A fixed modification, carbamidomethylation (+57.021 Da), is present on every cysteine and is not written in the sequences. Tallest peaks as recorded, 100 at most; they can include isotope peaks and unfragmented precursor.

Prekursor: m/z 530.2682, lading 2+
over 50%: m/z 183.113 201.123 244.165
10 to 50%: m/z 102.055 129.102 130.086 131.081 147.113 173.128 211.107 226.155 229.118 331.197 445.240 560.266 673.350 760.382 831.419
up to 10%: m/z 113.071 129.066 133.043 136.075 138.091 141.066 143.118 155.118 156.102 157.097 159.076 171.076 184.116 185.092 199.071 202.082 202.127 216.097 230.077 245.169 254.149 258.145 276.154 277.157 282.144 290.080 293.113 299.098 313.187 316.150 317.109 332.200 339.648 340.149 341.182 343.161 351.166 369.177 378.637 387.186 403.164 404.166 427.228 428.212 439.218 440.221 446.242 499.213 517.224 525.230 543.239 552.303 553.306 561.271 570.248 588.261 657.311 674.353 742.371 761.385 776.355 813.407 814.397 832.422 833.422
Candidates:
- EVASLDNSPK: almost certain
Modified residues: none; Formula: C44H74N12O18; Share of listed intensity explained: 71%; Bonds covered: 8 of 9; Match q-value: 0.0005; Organism: Rattus norvegicus; Observed mass: 1058.522 Da; Order not fixed by the main ion series: E1-V2
Peak identities:
102.055  a1
129.102  y1-H2O
130.086  y1-NH3
131.081  internal AS-CO
141.066  internal AS-H2O
147.113  y1
157.097  internal SP-CO
159.076  internal AS
185.092  internal SP
201.123  a2
202.082  internal NS
202.127  a2 isotope
211.107  b2-H2O
226.155  y2-H2O
229.118  b2
230.077  internal DN
244.165  y2
245.169  y2 isotope
258.145  internal VAS
282.144  b3-H2O
299.098  internal DNS-H2O
313.187  y3-H2O
316.150  internal SLD
317.109  internal DNS
331.197  y3
332.200  y3 isotope
343.161  internal LDN
369.177  b4-H2O
387.186  b4
427.228  y4-H2O
428.212  y4-NH3
445.240  y4
446.242  y4 isotope
543.239  y5-NH3
560.266  y5
561.271  y5 isotope
673.350  y6
674.353  y6 isotope
742.371  y7-H2O
760.382  y7
761.385  y7 isotope
813.407  y8-H2O
814.397  y8-NH3
831.419  y8
832.422  y8 isotope
833.422  y8 2nd isotope

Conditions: Species sampled: Rattus norvegicus. Experimental condition: method: nanoLC-MS/MS, data-dependent acquisition, label-free. The enzyme used for digestion was trypsin.